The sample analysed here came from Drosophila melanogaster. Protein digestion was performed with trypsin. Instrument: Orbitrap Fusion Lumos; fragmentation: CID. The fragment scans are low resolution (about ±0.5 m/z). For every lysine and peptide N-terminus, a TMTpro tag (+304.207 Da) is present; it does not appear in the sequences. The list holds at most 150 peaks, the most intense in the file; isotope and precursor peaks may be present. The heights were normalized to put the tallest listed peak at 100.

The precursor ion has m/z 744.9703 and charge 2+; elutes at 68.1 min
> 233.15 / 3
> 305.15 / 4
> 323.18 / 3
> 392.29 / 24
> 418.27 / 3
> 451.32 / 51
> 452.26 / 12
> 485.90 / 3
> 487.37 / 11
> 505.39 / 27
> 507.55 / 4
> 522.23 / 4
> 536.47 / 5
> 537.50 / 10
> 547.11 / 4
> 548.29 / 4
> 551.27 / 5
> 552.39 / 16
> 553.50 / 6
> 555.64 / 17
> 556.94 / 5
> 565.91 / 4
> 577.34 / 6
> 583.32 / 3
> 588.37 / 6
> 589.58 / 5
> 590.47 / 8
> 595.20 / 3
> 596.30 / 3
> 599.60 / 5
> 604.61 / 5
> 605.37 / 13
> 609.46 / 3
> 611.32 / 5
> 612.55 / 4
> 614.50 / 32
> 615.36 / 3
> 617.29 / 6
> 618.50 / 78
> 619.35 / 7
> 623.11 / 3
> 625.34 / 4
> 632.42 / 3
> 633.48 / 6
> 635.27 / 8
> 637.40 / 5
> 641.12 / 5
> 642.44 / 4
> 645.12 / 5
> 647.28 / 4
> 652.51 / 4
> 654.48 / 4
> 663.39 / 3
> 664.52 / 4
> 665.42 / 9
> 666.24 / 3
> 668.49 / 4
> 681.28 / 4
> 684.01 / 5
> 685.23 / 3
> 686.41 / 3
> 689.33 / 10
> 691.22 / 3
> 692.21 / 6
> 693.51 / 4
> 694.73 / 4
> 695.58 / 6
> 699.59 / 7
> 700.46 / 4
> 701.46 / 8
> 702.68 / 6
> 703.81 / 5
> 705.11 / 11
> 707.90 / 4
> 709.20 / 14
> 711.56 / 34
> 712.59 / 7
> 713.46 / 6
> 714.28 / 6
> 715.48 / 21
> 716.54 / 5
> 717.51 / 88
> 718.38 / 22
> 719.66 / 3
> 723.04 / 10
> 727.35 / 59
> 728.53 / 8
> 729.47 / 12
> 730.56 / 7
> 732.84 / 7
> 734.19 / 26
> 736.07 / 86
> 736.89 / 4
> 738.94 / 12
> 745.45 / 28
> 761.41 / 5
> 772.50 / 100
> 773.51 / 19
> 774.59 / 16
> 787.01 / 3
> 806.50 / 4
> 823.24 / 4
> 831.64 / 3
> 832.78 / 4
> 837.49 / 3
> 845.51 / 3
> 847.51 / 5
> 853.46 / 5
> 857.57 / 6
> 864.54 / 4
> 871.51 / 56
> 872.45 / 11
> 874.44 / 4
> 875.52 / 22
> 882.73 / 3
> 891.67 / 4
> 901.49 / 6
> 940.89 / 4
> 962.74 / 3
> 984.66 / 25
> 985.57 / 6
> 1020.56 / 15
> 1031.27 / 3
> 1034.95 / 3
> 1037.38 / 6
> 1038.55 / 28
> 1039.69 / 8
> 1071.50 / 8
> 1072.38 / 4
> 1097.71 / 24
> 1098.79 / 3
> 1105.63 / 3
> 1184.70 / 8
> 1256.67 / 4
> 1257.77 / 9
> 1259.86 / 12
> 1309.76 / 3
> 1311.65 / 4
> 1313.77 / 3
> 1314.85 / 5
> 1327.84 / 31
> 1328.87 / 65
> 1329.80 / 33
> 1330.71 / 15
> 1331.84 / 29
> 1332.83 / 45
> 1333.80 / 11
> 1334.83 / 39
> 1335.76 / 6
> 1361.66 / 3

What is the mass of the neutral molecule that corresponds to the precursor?
By the relation M = (m/z − 1.00728) × 2, M is 1487.926 Da.

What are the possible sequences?
- SLLVGTYK, 99%

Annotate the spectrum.
ion	m/z
y1	451.32
y2	614.50
y3	715.48
y4	772.50
y5	871.51
y6	984.66
y7	1097.71
b1	392.29
b2	505.39
b3	618.50
b4	717.51
b5	774.59
b6	875.52
b7	1038.55
b2-H2O	487.37
b4-H2O	699.59
b6-H2O	857.57
b7-H2O	1020.56
a3	590.47
precursor-H2O^2+	736.07
y1 isotope	452.26
y2 isotope	615.36
b3 isotope	619.35
y3 isotope	716.54
b4 isotope	718.38
y4 isotope	773.51
y5 isotope	872.45
y6 isotope	985.57
b7 isotope	1039.69
y7 isotope	1098.79

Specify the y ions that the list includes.
y1, y2, y3, y4, y5, y6 and y7.

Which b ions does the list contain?
b1, b2, b3, b4, b5, b6 and b7.

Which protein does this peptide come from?
Kismet, isoform C (kis, B7Z002), residues 2934 to 2941; number of other genes with the same peptide: 1.